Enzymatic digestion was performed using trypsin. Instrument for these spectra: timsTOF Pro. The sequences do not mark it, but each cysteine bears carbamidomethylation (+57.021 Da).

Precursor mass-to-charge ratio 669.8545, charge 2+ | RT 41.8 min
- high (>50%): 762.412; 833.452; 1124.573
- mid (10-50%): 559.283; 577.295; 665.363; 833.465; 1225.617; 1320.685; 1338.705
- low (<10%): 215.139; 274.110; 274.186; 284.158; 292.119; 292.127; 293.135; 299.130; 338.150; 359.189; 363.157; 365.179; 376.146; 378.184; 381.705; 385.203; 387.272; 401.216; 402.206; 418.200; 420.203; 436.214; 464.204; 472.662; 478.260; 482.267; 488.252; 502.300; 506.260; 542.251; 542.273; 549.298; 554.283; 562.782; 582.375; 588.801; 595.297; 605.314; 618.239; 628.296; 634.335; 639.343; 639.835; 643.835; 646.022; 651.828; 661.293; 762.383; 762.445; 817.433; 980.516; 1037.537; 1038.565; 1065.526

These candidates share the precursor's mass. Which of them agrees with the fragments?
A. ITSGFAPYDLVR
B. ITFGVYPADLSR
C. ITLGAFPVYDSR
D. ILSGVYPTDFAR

It's A: ITSGFAPYDLVR. Count the b and y ions that match: 17 for A, 4 for B, 4 for C and 1 for D.

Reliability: 99%
Interpreted peaks: {"215.139": "b2", "274.186": "y2", "284.158": "b3-H2O", "292.127": "internal SGF", "359.189": "b4", "381.705": "y6++", "387.272": "y3", "488.252": "b5-H2O", "502.300": "y4", "506.260": "b5", "549.298": "a6", "554.283": "y10-NH3++", "559.283": "b6-H2O", "562.782": "y10++", "577.295": "b6", "665.363": "y5", "762.412": "y6", "833.452": "y7", "980.516": "y8", "1037.537": "y9", "1065.526": "b10", "1124.573": "y10", "1225.617": "y11", "1338.705": "precursor"}